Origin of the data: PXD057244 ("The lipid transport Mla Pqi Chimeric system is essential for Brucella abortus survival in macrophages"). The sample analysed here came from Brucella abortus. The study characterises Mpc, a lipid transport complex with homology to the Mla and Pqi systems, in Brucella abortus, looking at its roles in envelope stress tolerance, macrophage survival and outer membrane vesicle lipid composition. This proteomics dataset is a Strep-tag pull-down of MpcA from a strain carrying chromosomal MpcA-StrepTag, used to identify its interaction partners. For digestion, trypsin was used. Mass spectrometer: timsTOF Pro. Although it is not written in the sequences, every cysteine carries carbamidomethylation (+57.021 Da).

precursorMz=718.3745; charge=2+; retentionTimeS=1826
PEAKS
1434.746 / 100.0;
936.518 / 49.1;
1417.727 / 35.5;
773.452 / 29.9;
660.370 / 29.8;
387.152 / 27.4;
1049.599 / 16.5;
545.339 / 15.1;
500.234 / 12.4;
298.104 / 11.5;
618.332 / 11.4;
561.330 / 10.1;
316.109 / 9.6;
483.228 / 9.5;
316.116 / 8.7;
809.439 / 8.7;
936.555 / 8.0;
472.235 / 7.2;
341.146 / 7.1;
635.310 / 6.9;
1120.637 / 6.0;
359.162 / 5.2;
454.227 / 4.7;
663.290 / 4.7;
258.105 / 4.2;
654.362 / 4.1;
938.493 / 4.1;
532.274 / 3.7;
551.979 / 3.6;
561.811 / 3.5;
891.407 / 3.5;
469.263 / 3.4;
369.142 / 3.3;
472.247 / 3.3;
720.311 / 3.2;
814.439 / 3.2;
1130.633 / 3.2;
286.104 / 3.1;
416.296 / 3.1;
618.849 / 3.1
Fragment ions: y3 +IRK = 416.30 | y4 +E = 545.34 | y5 +D = 660.37 | y6 +L = 773.45 | y7 +Y = 936.52 | y8 +I = 1049.60 | y9 +A = 1120.64 | y10²⁺ +D = 618.33 | b3 +EAD = 316.12 | b4 +A = 387.15 | b5 +I = 500.23 | b6 +Y = 663.29 | b8 +LD = 891.41 | b3-H2O = 298.10 | b4-H2O = 369.14
Candidates, best first:
  EADAIYLDEIRK [very strong, 99%]
Modifications: none; Monoisotopic mass: 1434.7355 Da; Precursor error: -0.7 ppm; Matched intensity: 47%; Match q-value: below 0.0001; Taxon: Brucella abortus; Precursor neutral mass: 1434.734 Da; Residues whose order the peaks leave open: E1-A2, I10-K12